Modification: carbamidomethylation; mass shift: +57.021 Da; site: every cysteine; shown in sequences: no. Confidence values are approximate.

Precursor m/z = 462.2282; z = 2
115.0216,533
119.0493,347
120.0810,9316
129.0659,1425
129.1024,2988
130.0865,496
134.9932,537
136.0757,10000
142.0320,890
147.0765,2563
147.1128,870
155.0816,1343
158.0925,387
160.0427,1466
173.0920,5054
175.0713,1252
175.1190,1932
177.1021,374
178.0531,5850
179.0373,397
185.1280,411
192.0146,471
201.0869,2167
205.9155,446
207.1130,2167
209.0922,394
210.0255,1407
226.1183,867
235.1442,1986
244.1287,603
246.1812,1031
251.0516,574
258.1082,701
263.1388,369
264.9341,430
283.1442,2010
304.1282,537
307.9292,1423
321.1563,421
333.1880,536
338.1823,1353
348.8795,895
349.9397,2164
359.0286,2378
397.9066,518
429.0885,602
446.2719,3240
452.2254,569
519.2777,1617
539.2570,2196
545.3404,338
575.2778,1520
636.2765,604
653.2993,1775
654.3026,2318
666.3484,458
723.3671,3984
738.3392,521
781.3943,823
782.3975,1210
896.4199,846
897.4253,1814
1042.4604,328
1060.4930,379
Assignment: AEGFGSEVK, 99%
Chemical formula: C40H62N10O15
Cleavages seen: 5 of 8
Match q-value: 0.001
Measured neutral mass: 922.442 Da
What each peak is:
147.1128,y1
246.1812,y2
519.2777,y5
666.3484,y6
723.3671,y7
201.0869,b2
258.1082,b3
129.1024,y1-H2O
130.0865,y1-NH3
173.0920,a2
120.0810,F immonium

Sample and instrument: Source organism: Synechococcus elongatus PCC 7942 = FACHB-805. Recorded for this sample: strain: PCC 7942; material: cells; genotype: sucrose export strain (CscB-SPS); extract: streptavidin-enriched biotinylated proteins; comparison: ManS-APEX2 bait versus parent strain without fusion. enzyme=trypsin. MS/MS acquired on Q Exactive. The software merged each recognised isotope cluster into one peak at charge 1.